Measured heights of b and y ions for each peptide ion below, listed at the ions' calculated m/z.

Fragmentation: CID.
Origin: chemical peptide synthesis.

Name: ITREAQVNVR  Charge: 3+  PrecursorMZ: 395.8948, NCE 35
175.119 8 y(1)
194.619 3 y(3)^2+
215.139 8 b(2)
244.153 11 y(4)^2+
274.187 8 y(2)
286.164 8 b(5)^2+
308.182 6 y(5)^2+
343.701 6 y(6)^2+
350.193 28 b(6)^2+
371.240 8 b(3)
388.230 39 y(3)
456.749 6 b(8)^2+
486.273 61 y(8)^2+
487.299 89 y(4)
500.283 3 b(4)
506.283 6 b(9)^2+
536.797 100 y(9)^2+
571.320 8 b(5)
615.357 8 y(5)
699.378 17 b(6)

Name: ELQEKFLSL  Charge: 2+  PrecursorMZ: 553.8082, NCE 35
219.134 100 y(2)
243.134 8 b(2)
332.218 12 y(3)
371.193 8 b(3)
432.745 45 y(7)^2+
444.745 3 b(7)^2+
479.286 78 y(4)
488.261 23 b(8)^2+
489.287 8 y(8)^2+
500.235 7 b(4)
607.381 45 y(5)
628.330 7 b(5)
736.424 54 y(6)
775.398 8 b(6)
864.483 31 y(7)
888.483 66 b(7)
975.515 15 b(8)

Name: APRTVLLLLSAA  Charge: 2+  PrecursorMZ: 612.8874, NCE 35
248.124 14 y(3)
361.208 17 y(4)
432.787 17 b(8)^2+
474.292 24 y(5)
489.329 66 b(9)^2+
525.314 10 b(5)
532.845 76 b(10)^2+
568.364 100 b(11)^2+
577.369 7 y(11)^2+
587.376 3 y(6)
638.398 3 b(6)
751.482 28 b(7)
864.567 45 b(8)
977.651 52 b(9)
1064.683 3 b(10)

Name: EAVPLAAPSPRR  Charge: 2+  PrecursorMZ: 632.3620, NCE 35
201.087 9 b(2)
377.720 6 y(7)^2+
428.273 6 y(3)
482.788 100 y(9)^2+
510.292 6 b(5)
532.322 11 y(10)^2+
545.306 9 b(11)^2+
567.841 66 y(11)^2+
581.329 9 b(6)
612.358 26 y(5)
683.395 11 y(6)
754.432 9 y(7)
964.569 17 y(9)
1089.605 11 b(11)
1134.674 3 y(11)

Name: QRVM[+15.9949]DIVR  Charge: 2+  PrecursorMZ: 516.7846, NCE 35
175.119 14 y(1)
387.271 100 y(3)
646.298 64 b(5)
858.450 14 b(7)

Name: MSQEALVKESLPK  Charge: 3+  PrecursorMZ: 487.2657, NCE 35
219.080 5 b(2)
244.166 3 y(2)
351.213 2 y(6)^2+
400.747 3 y(7)^2+
444.282 4 y(4)
457.289 3 y(8)^2+
476.181 8 b(4)
492.808 2 y(9)^2+
557.329 15 y(10)^2+
573.324 3 y(5)
608.816 2 b(11)^2+
621.359 60 y(11)^2+
657.342 3 b(12)^2+
664.875 100 y(12)^2+
701.419 2 y(6)
800.488 1 y(7)

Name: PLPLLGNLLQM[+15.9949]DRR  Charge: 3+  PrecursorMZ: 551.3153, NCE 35
211.144 5 b(2)
534.365 1 b(5)
559.790 2 y(9)^2+
616.332 2 y(10)^2+
672.874 1 y(11)^2+
721.341 100 y(5)

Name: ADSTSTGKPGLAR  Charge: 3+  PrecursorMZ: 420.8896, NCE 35
187.071 15 b(2)
257.161 10 y(5)^2+
274.103 3 b(3)
321.208 2 y(6)^2+
349.719 11 y(7)^2+
359.240 3 y(3)
374.677 2 b(8)^2+
375.151 3 b(4)
400.243 15 y(8)^2+
416.262 1 y(4)
443.759 73 y(9)^2+
462.183 1 b(5)
494.283 19 y(10)^2+
513.314 9 y(5)
537.799 100 y(11)^2+
563.231 1 b(6)
595.312 9 y(12)^2+
748.347 1 b(8)